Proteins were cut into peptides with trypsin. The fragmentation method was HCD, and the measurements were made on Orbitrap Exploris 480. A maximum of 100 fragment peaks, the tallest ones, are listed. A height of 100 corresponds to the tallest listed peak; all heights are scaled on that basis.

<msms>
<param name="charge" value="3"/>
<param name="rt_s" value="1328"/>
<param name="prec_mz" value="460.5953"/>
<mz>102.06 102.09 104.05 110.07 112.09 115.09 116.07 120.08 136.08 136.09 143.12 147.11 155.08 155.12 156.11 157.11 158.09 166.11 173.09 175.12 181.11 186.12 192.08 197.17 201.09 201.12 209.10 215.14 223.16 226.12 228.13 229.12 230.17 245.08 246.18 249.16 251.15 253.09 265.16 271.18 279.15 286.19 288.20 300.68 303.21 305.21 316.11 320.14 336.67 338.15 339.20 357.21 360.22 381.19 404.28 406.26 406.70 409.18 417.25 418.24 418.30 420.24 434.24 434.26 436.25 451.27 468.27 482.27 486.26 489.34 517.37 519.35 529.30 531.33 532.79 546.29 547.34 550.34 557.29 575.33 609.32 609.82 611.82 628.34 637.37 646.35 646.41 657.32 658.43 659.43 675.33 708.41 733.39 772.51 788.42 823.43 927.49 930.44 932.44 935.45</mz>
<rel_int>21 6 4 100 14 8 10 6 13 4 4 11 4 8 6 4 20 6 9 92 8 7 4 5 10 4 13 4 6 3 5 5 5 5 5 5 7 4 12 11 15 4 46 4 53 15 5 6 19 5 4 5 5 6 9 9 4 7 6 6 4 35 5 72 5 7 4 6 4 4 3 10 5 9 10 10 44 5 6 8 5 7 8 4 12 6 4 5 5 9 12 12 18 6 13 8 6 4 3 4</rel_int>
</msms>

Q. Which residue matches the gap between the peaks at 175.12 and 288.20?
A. The interval measures 113.08 and matches leucine or isoleucine (L/I), residue mass 113.08.

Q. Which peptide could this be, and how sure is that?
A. {"[TMTpro]-MRIEEEIR": "99%"}

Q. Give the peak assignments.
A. 102.06 = imm(E), 104.05 = imm(M), 112.09 = imm(R-NH3), 157.11 = y1-H2O, 158.09 = y1-NH3, 175.12 = y1, 271.18 = y2-NH3, 288.20 = y2, 305.21 = cleaved tag, 417.25 = y3, 436.25 = b1, 482.27 = b5 2+, 546.29 = y4, 575.33 = b2-NH3, 657.32 = y5-H2O, 675.33 = y5, 788.42 = y6, 927.49 = y7-NH3

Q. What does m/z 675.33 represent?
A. Ion y5 is the peak at m/z 675.33: the last 5 residues (EEEIR), charge 1+.

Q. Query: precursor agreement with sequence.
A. From the calculated m/z, 460.5927, an error of +5.6 ppm follows.

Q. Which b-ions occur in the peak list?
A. b1 and b5.